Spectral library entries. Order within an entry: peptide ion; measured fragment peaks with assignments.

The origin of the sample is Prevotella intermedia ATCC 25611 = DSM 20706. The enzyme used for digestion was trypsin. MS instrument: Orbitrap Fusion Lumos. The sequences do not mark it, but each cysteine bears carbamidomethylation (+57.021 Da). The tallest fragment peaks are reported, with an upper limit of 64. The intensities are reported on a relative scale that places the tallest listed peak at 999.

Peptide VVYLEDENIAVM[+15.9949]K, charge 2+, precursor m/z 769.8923
102.055 70 Imm-E
110.071 304
120.080 130
129.102 391 y1-H2O
130.086 102 y1-NH3
136.076 999 Imm-Y
147.113 269 y1
155.118 73
171.112 94 internal AV
171.149 806 a2
172.071 63
175.119 190
178.246 87
187.143 82
197.129 66
199.144 616 b2
199.180 310
201.123 80
215.139 96 internal LE-CO
216.098 63
226.118 61
227.175 65
230.150 74 y2-CH4SO
235.144 65 internal VY-CO
243.134 213 internal LE
249.160 432 internal YL-CO
254.149 75
262.152 75
263.138 80 internal VY
277.155 290 internal YL
294.148 246 y2
299.172 75 internal NIA
300.155 257
317.185 90
362.207 326 b3
393.217 186 y3
400.256 115 y4-CH4SO
429.197 69
464.254 243 y4
503.188 68
542.281 87
543.240 81
601.244 89
627.382 72 y6-CH4SO
646.245 72
672.284 63
745.305 66
762.906 63
771.910 85
819.401 142
820.414 199
833.418 95
834.420 96
871.453 130 y8-CH4SO
935.450 202 y8
1000.492 235 y9-CH4SO
1047.492 79
1064.492 239 y9
1065.498 241 y9 iso1
1113.579 171 y10-CH4SO
1141.578 64
1177.580 139 y10
1276.642 127 y11-CH4SO
1340.646 121 y11
Probability: 99%

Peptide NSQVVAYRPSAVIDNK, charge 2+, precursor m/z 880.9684
101.071 577 Imm-Q
103.804 106
108.253 103
113.613 118
113.998 106
124.685 123
129.102 902 y1-H2O
130.086 171 y1-NH3
136.659 129
136.783 114
136.886 125
147.113 391 y1
147.536 126
172.696 142
174.088 183 a2
202.082 199 b2
214.119 264
226.118 281
235.013 181
239.115 161
244.129 295 y2-NH3
261.156 999 y2
267.710 162
273.117 169
278.431 167
312.131 343 b3-H2O
327.204 248 internal QVV
330.141 733 b3
376.183 478 y3
429.208 383 b4
432.879 172
502.114 179
708.759 181
728.320 181
776.424 621
799.383 171
817.446 473
836.458 202
850.427 305
872.452 258 p-NH3^2+
918.476 269 b8
994.608 184
1049.475 341
1054.674 210
1072.570 227
1115.460 194
1162.562 213
1173.618 228
1216.631 319 y11-NH3
1233.660 638 y11
1244.676 378 a12
1272.666 477 b12
1332.725 801 y12
1348.629 312
1357.755 525 a13
1385.757 299 b13
1431.787 365 y13
1500.781 667 b14
Probability: 99%